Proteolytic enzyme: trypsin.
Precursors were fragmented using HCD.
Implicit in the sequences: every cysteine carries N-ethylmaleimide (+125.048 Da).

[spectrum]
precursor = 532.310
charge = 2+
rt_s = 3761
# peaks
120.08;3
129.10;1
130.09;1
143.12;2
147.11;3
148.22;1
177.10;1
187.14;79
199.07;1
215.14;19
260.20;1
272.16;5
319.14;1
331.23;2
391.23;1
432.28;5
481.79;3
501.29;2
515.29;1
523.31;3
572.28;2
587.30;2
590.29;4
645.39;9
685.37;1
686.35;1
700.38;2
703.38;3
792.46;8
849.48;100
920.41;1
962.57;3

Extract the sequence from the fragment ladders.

Precursor at m/z 532.310 and 2+, hence neutral mass 1062.605 Da.

We read the y series from the C-terminus, starting from water plus a proton (19.018):
y1 147.11: +128.09 = K
y2 260.20: +113.09 = L/I
y3 331.23: +71.03 = A
y4 432.28: +101.05 = T
y6 645.39: +213.11 = a gap, perhaps G + R, or N + V
y7 792.46: +147.07 = F
y8 849.48: +57.02 = G
y9 962.57: +113.09 = L/I
From the final y ion to the full peptide (MH+): 101.04 = T

b ions, from the N-terminus, starting at a proton (1.007):
b2 215.14: +214.13 = a gap, perhaps L/I + T
b3 272.16: +57.02 = G

Sequence with mass gaps: TLGF<gap 213.11>TALK. L is written for L/I.

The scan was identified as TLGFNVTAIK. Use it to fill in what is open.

213.11 Da is NV, whose residues add up to 213.111.
Peptide mass: 1062.607 Da (calculated).

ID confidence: 0.99
Assigned peaks:
y_1	147.11
y_2	260.20
y_3	331.23
y_4	432.28
y_6	645.39
y_7	792.46
y_8	849.48
y_9	962.57
y_9++	481.79
b_2	215.14
b_3	272.16
y_1-H2O	129.10
y_1-NH3	130.09
a_2	187.14
parent-H2O++	523.31
GFN internal	319.14
imm(F)	120.08